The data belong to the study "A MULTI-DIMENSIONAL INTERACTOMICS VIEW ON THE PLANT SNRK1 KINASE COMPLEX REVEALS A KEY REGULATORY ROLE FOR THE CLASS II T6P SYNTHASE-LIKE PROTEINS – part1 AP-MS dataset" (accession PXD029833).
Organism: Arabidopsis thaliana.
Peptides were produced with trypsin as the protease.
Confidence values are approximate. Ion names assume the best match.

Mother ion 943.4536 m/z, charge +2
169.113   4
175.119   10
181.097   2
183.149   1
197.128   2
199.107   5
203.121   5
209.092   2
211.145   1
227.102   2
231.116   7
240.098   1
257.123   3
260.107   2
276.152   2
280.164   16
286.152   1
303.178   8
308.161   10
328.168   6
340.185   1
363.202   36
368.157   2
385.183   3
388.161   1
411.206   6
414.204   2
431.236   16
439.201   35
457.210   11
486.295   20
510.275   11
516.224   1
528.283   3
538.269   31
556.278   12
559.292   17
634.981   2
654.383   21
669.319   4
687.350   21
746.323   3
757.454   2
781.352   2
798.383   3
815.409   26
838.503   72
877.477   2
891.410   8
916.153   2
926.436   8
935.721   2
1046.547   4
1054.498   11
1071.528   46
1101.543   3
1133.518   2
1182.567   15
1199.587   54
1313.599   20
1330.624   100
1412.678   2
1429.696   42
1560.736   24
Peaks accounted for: y1 = 175.12 | PV internal = 197.13 | a2 = 199.11 | VM-CO internal = 203.12 | b2-H2O = 209.09 | b2 = 227.10 | VM internal = 231.12 | QQ internal = 257.12 | MQ internal = 260.11 | y2-NH3 = 286.15 | y2 = 303.18 | b3-H2O = 308.16 | PVM internal = 328.17 | QQQ internal = 385.18 | MQQ internal = 388.16 | y3-NH3 = 414.20 | y3 = 431.24 | b4-H2O = 439.20 | b4 = 457.21 | MQQQ internal = 516.22 | a5 = 528.28 | b5-H2O = 538.27 | b5 = 556.28 | y4 = 559.29 | y5 = 687.35 | y6-NH3 = 798.38 | y6 = 815.41 | y7-NH3 = 926.44 | y8-NH3 = 1054.50 | y8 = 1071.53 | y9-NH3 = 1182.57 | y9 = 1199.59 | y10-NH3 = 1313.60 | y10 = 1330.62 | y11-NH3 = 1412.68 | y11 = 1429.70 | y12 = 1560.74
Shortlist: {"EPVMVMQQQQQQQQR": "99%"}
Monoisotopic mass: 1884.8935 Da | Mass error: -0.4 ppm | Matched intensity: 71% | Precursor neutral mass: 1884.893 Da